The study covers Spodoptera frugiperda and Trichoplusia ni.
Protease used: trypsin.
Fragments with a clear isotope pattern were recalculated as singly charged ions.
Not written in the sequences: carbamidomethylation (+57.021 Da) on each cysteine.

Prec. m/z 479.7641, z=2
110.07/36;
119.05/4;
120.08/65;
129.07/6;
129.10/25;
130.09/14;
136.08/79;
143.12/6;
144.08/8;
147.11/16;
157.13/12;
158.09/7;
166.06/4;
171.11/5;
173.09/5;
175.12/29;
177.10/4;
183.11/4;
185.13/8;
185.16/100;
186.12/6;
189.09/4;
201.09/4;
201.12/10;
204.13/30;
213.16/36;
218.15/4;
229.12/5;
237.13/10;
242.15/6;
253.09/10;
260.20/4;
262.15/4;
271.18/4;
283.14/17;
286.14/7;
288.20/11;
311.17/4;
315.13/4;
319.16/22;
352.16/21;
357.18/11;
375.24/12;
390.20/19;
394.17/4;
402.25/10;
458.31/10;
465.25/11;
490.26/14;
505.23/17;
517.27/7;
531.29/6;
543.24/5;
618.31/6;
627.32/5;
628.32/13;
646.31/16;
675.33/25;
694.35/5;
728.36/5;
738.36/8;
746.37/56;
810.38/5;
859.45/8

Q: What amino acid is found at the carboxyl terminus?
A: K = lysine.

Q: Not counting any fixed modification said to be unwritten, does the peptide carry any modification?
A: No, there is none to report.

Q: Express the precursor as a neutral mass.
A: The calculation (m/z − 1.00728) × 2 returns 957.514 Da.

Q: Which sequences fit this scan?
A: VLAGLDADGK
Certainty: very strong, 99%

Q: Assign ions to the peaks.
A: 129.10 [y1-H2O] | 130.09 [y1-NH3] | 147.11 [y1] | 185.16 [a2] | 186.12 [y2-H2O] | 204.13 [y2] | 213.16 [b2] | 242.15 [internal LAG] | 286.14 [internal GLD] | 319.16 [y3] | 357.18 [internal AGLD] | 390.20 [y4] | 505.23 [y5] | 618.31 [y6] | 675.33 [y7] | 728.36 [y8-H2O] | 746.37 [y8] | 859.45 [y9]

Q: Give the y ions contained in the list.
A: y1, y2, y3, y4, y5, y6, y7, y8 and y9.

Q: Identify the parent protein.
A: Proteasome subunit beta type-1 (LOC118265820, A0A2H1W3L5, Spodoptera frugiperda), residues 128 to 137; it is shared, with other genes numbering 1.

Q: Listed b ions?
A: b2.

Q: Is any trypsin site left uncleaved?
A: No, none.